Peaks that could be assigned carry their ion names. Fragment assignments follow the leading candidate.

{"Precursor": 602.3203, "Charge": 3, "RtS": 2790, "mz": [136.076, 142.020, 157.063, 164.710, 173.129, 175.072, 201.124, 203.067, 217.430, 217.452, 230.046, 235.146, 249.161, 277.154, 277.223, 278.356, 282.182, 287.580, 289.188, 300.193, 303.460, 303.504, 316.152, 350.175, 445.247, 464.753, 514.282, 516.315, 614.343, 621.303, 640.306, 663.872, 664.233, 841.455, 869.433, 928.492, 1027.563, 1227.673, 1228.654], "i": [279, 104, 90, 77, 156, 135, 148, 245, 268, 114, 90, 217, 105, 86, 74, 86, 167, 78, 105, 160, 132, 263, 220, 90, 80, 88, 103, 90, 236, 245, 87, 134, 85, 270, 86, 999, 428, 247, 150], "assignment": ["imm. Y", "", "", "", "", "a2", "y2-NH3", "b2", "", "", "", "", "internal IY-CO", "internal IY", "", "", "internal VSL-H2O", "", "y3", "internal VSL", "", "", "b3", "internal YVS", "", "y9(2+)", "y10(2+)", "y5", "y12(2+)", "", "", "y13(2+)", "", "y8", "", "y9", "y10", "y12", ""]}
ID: SDIYVSLVSSTHQVAAK (prob. 0.99)
Mods: none; Molecular formula: C79H129N21O27; Calculated monoisotopic mass: 1803.9367 Da; Error: +1.3 ppm; Bonds covered: 9 of 16; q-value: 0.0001; Protein match: Rab GDP dissociation inhibitor (Gdi, Q24349); Residues: 331-347; Measured neutral mass: 1803.939 Da; Residues whose order the peaks leave open: S1-D2, S6-L7, S10-H12, Q13-V14, A15-K17

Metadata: The analysed material came from Drosophila melanogaster. Experimental condition: material: cultured cells; medium: Schneider's Drosophila medium; time: 48 h. Digest: trypsin. MS2 spectra: HCD, acquired on Q Exactive HF.